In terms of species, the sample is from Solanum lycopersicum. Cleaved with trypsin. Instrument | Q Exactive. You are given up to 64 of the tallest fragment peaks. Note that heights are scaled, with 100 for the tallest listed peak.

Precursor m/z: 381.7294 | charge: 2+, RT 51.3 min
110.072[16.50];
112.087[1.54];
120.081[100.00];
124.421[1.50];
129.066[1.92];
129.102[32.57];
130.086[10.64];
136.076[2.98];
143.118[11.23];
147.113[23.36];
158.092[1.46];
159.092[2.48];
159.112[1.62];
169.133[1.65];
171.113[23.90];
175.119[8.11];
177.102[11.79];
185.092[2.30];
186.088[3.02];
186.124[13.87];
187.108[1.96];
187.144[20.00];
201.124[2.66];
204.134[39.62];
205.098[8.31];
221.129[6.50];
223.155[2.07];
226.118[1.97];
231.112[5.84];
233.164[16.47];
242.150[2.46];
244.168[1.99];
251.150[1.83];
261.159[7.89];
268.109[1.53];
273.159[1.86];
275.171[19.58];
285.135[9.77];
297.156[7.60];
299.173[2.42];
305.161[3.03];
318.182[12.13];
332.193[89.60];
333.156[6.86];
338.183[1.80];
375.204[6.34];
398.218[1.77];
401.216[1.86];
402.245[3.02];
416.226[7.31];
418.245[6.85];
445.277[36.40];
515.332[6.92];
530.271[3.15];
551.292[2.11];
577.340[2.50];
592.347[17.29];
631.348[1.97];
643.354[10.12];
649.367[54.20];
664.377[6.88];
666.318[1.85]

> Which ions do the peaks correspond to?
imm. F (120.081), int GA (129.066), y1-H2O (129.102), y1-NH3 (130.086), a2 (143.118), y1 (147.113), b2 (171.113), int GF-CO (177.102), int GAG (186.088), y2-H2O (186.124), y2-NH3 (187.108), y2 (204.134), int GF (205.098), int FI-CO (233.164), int IGA (242.150), int FI (261.159), y3 (275.171), int IGAG (299.173), b3 (318.182), y4 (332.193), int GFIG (375.204), y5 (445.277), y6 (592.347), y7 (649.367)

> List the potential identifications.
  LGFIGAGK, high

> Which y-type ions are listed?
y1, y2, y3, y4, y5, y6 and y7.

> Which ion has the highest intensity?
Ion: imm. F. m/z: 120.081. Corresponds to the immonium ion of phenylalanine.

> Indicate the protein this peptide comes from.
Pyrroline-5-carboxylate reductase (LOC101261090, A0A3Q7FME1), residues 14 to 21.

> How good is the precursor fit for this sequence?
Calculated m/z 381.7291 implies an error of +0.9 ppm.